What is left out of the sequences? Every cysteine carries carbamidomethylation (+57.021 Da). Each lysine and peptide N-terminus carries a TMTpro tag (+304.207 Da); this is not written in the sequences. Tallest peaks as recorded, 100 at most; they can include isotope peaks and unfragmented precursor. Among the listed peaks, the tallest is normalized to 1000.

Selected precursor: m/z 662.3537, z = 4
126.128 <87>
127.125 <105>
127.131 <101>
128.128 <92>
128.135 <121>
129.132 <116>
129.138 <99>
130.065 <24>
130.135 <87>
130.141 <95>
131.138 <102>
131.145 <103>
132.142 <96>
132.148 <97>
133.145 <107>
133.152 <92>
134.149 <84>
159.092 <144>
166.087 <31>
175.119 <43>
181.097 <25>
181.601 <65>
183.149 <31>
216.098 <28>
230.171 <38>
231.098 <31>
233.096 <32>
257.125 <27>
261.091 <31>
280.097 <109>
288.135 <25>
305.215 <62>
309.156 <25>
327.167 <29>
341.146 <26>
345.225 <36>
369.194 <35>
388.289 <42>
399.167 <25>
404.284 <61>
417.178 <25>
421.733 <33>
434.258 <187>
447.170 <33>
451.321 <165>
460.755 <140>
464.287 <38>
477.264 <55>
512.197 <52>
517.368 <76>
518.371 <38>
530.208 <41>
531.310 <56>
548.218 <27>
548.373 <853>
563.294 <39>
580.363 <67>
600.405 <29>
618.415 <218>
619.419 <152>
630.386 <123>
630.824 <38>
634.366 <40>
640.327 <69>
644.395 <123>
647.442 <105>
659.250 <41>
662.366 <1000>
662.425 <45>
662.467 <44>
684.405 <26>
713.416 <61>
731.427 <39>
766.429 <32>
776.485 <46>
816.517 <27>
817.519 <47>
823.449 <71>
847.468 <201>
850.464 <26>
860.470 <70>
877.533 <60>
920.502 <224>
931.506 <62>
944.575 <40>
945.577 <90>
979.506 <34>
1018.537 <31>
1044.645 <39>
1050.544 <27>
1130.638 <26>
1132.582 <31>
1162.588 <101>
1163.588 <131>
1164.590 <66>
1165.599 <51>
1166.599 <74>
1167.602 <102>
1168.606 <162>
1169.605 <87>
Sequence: EPLSEASNQQQPLPGGEEK 99%
Modified residues: only the fixed ones
Calculated mass: 2645.3794 Da
Precursor mass error: +2.4 ppm
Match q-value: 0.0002
Source protein: Anillin (Anln, Q8K298)
Observed mass: 2645.386 Da
Residues whose order the peaks leave open: P12-L13, G16-E17
Peaks accounted for: 126.128 (reporter); 127.125 (reporter); 127.131 (reporter); 128.128 (reporter); 128.135 (reporter); 129.132 (reporter); 129.138 (reporter); 130.135 (reporter); 130.141 (reporter); 131.138 (reporter); 131.145 (reporter); 132.142 (reporter); 132.148 (reporter); 133.145 (reporter); 133.152 (reporter); 134.149 (reporter); 305.215 (cleaved tag); 341.146 (int(PGGE)); 434.258 (b1); 451.321 (y1); 460.755 (y6++); 531.310 (b2); 580.363 (y2); 644.395 (b3); 713.416 (b4-H2O); 731.427 (b4); 766.429 (y4); 823.449 (y5); 860.470 (b5); 920.502 (y6); 931.506 (b6); 1018.537 (b7); 1130.638 (y8); 1132.582 (b8)

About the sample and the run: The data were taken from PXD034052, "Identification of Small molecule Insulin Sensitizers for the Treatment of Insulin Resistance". The sample is from Mus musculus. Protease used: trypsin. Instrument: Orbitrap Eclipse, HCD.